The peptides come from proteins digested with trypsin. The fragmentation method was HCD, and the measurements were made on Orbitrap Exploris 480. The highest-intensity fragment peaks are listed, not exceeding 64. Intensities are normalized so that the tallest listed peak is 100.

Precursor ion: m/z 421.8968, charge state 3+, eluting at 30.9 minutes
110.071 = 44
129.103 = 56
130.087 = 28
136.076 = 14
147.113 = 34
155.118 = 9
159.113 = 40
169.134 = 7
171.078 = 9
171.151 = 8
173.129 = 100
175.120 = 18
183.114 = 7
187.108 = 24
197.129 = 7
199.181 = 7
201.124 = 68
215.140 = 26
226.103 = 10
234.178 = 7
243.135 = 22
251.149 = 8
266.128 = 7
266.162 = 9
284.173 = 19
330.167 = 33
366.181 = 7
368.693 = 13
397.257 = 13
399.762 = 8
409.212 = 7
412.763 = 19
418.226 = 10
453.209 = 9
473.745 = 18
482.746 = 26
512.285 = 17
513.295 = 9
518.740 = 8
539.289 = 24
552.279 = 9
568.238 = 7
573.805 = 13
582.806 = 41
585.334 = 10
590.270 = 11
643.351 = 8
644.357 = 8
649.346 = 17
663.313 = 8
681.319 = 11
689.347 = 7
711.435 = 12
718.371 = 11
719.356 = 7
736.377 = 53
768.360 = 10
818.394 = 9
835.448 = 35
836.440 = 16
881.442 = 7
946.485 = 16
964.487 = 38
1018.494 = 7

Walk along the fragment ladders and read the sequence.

The precursor's neutral mass is 1262.669 Da, given m/z 421.8968 and charge 3+.

y series | from C-terminus | start H2O + H+ (19.018):
y1 147.113: +128.095 = K
y2 284.173: +137.060 = H
y3 397.257: +113.084 = L/I
y4 512.285: +115.028 = D
y5 649.346: +137.061 = H
y6 736.377: +87.031 = S
y7 835.448: +99.071 = V
y8 964.487: +129.039 = E
Mass difference, last y ion to MH+: 299.19 = residues not identified by this step

From these steps alone: [299.19 Da]EVSHDLHK. Leu and Ile weigh the same, so both are written L.

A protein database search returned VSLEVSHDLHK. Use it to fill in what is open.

Gap 299.19 -> VSL (299.185)
Total: 1262.662 Da calculated, 1262.669 Da from the precursor.

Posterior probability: 0.99
Fragment ions: imm. H at 110.071, y1-H2O at 129.103, y1-NH3 at 130.087, y1 at 147.113, a2 at 159.113, int. SL-CO at 173.129, int. SL-H2O at 183.114, b2 at 187.108, int. SL at 201.124, int. LE-CO at 215.140, int. LE at 243.135, int. LH at 251.149, y2-H2O at 266.162, y2 at 284.173, int. SLE at 330.167, int. HDL at 366.181, y6^2 at 368.693, y3 at 397.257, y7^2 at 418.226, int. EVSH at 453.209, y8-H2O^2 at 473.745, y8^2 at 482.746, y4 at 512.285, y9^2 at 539.289, y10-H2O^2 at 573.805, y10^2 at 582.806, y5 at 649.346, y6-H2O at 718.371, y6-NH3 at 719.356, y6 at 736.377, y7 at 835.448, y8-H2O at 946.485, y8 at 964.487